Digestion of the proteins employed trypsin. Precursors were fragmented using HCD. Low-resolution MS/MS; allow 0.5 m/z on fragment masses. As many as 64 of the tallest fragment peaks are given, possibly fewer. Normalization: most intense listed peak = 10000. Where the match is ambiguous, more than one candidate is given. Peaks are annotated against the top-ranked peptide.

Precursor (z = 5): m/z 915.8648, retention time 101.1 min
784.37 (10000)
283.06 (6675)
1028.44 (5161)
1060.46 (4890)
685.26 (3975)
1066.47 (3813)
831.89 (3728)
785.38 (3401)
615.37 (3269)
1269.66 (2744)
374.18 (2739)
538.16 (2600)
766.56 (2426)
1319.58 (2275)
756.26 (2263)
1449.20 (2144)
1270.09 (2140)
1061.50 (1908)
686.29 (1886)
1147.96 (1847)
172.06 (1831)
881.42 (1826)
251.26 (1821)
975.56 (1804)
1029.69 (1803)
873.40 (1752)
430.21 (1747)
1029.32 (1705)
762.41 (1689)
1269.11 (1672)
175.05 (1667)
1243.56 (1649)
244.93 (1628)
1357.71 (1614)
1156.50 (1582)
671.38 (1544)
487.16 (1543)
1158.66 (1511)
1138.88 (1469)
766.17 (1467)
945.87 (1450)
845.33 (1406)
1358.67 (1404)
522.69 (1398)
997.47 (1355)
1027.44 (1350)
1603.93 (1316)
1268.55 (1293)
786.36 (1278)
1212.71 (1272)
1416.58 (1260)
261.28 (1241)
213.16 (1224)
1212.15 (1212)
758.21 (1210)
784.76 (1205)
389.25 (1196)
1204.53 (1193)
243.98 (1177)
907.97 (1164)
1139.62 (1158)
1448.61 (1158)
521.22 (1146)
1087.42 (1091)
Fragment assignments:
175.05,y1
538.16,b5
685.26,b6
686.29,b6 iso1
784.37,b7
831.89,b15-H2O(2+)
881.42,b8
997.47,y16(2+)
1028.44,y8
1029.32,y8 iso1
1066.47,b10
1156.50,y9
1212.15,y19(2+)
1243.56,y10
1269.11,y20(2+)
1357.71,y11
1358.67,y11 iso1
1448.61,y23(2+)
Rank 1: LHTDAFVPGQPFELQFLVLENE(cam)YQVFVNSKPIC(cam)QFAHR [0.25]; LHTDAFVPGQPFELQFLVLE(cam)NEYQVFVNSKPIC(cam)QFAHR [0.15]
The doubt is over which residue is modified.